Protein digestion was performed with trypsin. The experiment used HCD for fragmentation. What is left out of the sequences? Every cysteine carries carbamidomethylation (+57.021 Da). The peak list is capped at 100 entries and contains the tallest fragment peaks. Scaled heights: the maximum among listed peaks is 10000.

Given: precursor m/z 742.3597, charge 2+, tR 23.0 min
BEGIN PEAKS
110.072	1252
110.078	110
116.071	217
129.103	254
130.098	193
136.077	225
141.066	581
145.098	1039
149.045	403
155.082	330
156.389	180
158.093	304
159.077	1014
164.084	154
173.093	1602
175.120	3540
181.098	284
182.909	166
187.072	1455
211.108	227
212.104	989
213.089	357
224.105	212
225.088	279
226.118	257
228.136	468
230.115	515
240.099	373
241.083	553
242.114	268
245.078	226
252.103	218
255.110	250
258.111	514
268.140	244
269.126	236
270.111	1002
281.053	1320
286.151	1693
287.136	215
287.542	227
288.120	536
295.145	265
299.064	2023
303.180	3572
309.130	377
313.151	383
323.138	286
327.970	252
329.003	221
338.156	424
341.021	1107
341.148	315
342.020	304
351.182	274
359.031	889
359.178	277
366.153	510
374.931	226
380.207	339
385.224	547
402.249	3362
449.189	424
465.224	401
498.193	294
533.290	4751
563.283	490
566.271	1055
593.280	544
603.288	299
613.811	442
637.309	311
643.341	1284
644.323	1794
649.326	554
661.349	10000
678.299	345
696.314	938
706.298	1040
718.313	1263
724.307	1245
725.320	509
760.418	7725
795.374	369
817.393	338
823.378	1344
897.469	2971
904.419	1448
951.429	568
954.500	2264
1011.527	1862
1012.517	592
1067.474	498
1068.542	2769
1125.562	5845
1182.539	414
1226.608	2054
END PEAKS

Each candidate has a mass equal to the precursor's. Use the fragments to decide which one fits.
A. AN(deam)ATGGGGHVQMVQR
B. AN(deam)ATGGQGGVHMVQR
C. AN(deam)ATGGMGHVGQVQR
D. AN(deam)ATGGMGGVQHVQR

Select A (AN(deam)ATGGGGHVQMVQR).

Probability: 0.99
Peak labels:
* 110.072 = imm H
* 145.098 = AT-CO internal
* 155.082 = AT-H2O internal
* 158.093 = y1-NH3+
* 159.077 = a2+
* 173.093 = AT internal
* 175.120 = y1+
* 187.072 = b2+
* 228.136 = VQ internal
* 230.115 = a3+
* 240.099 = b3-H2O+
* 241.083 = b3-NH3+
* 258.111 = b3+
* 270.111 = N(deam)AT-H2O internal
* 286.151 = y2-NH3+
* 287.136 = ATGG internal
* 288.120 = N(deam)AT internal
* 303.180 = y2+
* 341.148 = b4-H2O+
* 351.182 = GGHV internal
* 359.178 = VQM internal
* 385.224 = y3-NH3+
* 402.249 = y3+
* 533.290 = y4+
* 563.283 = y11++
* 613.811 = y12++
* 644.323 = y5-NH3+
* 649.326 = y13++
* 661.349 = y5+
* 696.314 = a9+
* 706.298 = b9-H2O+
* 724.307 = b9+
* 760.418 = y6+
* 795.374 = a10+
* 823.378 = b10+
* 897.469 = y7+
* 951.429 = b11+
* 954.500 = y8+
* 1011.527 = y9+
* 1068.542 = y10+
* 1125.562 = y11+
* 1226.608 = y12+